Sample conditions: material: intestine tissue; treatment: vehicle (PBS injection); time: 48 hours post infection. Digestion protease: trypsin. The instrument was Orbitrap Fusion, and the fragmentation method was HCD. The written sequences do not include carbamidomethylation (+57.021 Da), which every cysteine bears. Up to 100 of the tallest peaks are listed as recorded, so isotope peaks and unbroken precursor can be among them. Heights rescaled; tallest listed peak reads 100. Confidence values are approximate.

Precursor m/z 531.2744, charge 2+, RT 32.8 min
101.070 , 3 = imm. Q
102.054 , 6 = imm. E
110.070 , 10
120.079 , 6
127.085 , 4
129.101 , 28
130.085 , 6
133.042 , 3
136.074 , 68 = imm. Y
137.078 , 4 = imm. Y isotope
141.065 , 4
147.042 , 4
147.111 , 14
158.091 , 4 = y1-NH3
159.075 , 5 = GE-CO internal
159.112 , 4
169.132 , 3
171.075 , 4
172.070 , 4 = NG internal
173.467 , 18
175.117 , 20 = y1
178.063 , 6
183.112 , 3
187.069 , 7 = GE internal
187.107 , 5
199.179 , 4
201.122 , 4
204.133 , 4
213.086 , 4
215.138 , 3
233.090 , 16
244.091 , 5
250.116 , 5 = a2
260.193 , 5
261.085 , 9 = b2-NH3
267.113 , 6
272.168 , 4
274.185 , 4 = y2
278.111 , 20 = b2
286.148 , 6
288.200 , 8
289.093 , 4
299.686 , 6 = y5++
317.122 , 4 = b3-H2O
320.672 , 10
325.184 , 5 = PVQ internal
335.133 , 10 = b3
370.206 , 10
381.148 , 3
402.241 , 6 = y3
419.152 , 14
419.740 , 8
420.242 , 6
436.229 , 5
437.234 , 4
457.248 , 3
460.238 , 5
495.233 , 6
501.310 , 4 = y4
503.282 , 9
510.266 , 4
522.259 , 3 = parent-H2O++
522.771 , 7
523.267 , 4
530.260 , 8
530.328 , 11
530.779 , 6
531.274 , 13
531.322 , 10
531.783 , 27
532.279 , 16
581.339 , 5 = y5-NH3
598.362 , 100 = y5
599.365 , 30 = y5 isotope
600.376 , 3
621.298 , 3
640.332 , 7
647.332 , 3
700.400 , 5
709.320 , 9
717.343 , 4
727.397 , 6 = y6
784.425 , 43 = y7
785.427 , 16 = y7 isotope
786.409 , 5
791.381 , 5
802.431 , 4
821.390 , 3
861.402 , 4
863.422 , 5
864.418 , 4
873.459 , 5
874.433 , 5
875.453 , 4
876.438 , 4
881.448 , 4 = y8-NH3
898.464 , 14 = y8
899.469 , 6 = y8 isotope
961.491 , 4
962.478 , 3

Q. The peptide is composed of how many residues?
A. It contains 9 residues.

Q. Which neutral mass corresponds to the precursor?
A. 1060.534 Da, calculated as (m/z − 1.00728) × 2.

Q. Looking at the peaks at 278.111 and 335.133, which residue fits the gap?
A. The gap comes to 57.022. The residue that fits is glycine (G), residue mass 57.021.

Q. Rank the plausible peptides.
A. YNGEPVQVR, probability 99%

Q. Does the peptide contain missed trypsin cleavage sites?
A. The peptide contains none.